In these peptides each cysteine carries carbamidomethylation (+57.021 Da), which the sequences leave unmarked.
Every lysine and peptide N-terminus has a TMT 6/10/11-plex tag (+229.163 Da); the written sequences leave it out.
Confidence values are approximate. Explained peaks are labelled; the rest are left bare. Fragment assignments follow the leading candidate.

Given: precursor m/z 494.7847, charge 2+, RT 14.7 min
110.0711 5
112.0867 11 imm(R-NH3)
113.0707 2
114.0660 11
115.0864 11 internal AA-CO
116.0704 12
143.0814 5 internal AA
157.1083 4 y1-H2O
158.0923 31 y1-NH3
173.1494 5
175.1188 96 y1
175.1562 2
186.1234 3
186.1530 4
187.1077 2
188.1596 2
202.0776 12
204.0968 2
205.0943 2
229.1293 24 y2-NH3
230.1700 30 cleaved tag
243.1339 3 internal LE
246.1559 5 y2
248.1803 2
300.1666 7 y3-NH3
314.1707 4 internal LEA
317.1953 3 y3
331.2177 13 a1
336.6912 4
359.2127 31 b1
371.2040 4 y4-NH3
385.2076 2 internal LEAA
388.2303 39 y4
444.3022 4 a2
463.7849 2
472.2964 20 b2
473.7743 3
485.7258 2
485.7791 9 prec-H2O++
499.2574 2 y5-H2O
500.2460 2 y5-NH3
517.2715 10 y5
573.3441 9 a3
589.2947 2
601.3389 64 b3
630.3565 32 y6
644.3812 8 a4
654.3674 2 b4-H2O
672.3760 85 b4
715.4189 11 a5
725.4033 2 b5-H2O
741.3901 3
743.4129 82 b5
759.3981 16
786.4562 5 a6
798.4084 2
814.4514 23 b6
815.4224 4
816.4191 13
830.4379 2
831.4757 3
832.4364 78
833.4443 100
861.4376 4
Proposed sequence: ELEAAAR, very strong
Modified residues: only the fixed ones | Elemental formula: C39[13C]4H74N11[15N]O14 | Share of listed intensity explained: 70% | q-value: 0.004

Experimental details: The sample was sourced from Chryseobacterium sp. P567. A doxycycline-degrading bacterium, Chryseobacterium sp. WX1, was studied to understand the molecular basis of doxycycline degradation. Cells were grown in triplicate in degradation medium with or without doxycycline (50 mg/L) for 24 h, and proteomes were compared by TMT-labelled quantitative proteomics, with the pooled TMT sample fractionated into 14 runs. Recorded for this sample: strain: WX1; material: cells; time: 24 h; medium: doxycycline degradation medium. Proteins were digested with trypsin. Acquisition details: instrument Orbitrap Exploris 480, fragmentation HCD.